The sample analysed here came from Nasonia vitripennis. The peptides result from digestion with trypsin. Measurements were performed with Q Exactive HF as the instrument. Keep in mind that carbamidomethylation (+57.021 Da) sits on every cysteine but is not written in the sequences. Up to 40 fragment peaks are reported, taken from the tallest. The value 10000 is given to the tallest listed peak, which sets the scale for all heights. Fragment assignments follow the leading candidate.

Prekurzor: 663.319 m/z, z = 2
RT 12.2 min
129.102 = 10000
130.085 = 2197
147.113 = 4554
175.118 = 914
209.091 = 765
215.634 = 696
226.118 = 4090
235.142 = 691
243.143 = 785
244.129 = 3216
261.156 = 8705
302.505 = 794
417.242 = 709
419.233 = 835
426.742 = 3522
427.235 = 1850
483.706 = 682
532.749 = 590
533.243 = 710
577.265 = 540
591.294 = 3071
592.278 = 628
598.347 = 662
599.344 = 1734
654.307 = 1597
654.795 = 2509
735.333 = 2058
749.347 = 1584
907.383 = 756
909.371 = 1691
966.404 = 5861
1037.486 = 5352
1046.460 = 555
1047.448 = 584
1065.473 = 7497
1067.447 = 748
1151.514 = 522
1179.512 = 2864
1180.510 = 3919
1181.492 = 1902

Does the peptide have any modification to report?
Negative.

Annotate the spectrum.
147.113 y1, 261.156 y2, 417.242 y4, 577.265 y5, 735.333 y7, 907.383 y9, 419.233 b3, 591.294 b5, 749.347 b7, 909.371 b8, 966.404 b9, 483.706 b9++, 1065.473 b10, 533.243 b10++, 1179.512 b11, 129.102 y1-H2O, 130.085 y1-NH3, 243.143 y2-H2O, 244.129 y2-NH3, 1046.460 y10-NH3, 1047.448 b10-H2O, 235.142 a2, 1151.514 a11, 654.307 precursor-H2O++, 654.795 precursor-NH3++, 1180.510 b11 13C

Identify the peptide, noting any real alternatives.
- VYRGDGTCGVNK	99%

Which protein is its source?
Cysteine proteinase CG12163 (100123649, A0A7M7G8P9), residues 1017 to 1028.

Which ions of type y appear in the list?
y1, y2, y4, y5, y7 and y9.

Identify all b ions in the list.
b3, b5, b7, b8, b9, b10 and b11.

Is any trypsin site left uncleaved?
missed=1; after R3.